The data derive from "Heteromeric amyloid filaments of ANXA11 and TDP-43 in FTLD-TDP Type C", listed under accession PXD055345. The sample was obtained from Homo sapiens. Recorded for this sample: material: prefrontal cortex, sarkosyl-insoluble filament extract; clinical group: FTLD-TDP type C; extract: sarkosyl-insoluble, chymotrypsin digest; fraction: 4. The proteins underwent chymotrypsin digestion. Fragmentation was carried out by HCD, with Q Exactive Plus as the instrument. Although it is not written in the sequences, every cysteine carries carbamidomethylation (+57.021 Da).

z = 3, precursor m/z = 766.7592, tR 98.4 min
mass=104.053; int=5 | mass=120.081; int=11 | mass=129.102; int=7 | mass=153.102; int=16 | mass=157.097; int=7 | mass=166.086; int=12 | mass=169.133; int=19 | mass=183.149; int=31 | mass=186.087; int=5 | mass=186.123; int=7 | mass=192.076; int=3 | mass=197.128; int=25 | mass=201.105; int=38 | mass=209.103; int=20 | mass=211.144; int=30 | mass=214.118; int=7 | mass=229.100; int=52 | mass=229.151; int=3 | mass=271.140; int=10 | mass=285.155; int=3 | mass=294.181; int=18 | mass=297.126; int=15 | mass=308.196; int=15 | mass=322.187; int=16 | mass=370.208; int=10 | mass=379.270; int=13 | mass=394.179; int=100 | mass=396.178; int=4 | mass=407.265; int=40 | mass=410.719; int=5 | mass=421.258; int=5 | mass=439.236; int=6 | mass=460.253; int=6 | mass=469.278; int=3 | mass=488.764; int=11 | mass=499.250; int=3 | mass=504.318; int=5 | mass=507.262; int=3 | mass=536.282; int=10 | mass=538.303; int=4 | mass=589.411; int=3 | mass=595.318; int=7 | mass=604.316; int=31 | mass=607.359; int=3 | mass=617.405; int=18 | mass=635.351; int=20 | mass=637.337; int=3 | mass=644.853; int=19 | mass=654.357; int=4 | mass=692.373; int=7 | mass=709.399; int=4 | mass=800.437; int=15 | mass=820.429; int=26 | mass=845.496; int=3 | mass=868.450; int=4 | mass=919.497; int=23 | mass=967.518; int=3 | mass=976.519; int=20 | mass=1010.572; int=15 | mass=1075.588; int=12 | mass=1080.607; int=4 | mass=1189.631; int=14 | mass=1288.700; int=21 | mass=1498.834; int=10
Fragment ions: imm M at 104.053; imm F at 120.081; int(VG-CO) at 129.102; int(VG) at 157.097; y1 at 166.086; int(VP-CO) at 169.133; int(PI-CO) at 183.149; int(GQ) at 186.087; int(VN-CO) at 186.123; int(VP) at 197.128; int(PM-CO) at 201.105; b2 at 209.103; int(PI) at 211.144; int(VN) at 214.118; int(PM) at 229.100; int(GVN) at 271.140; int(VGQ) at 285.155; int(PVP) at 294.181; y2 at 297.126; int(PIP) at 308.196; b3 at 322.187; int(VGVN) at 370.208; y3 at 394.179; int(VPIP) at 407.265; b8++ at 410.719; b4 at 421.258; int(PLPM) at 439.236; b9++ at 460.253; b10++ at 488.764; int(PIPVP) at 504.318; y4 at 507.262; b5 at 536.282; b11++ at 538.303; b12++ at 595.318; y5 at 604.316; a6 at 607.359; int(PIPVPL) at 617.405; b6 at 635.351; b13++ at 644.853; b7 at 692.373; y7 at 800.437; b8 at 820.429; b9 at 919.497; b10 at 976.519; y9 at 1010.572; b11 at 1075.588; b12 at 1189.631; b13 at 1288.700; b15 at 1498.834
Assignment: AHLVDVGQVGVNVPIPVPLPMF
ID confidence: 99%
Not ruled out: none in contention
Matched intensity: 92%
Bonds covered: 18 of 21
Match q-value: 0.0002
Organism: Homo sapiens
Measured neutral mass: 2297.256 Da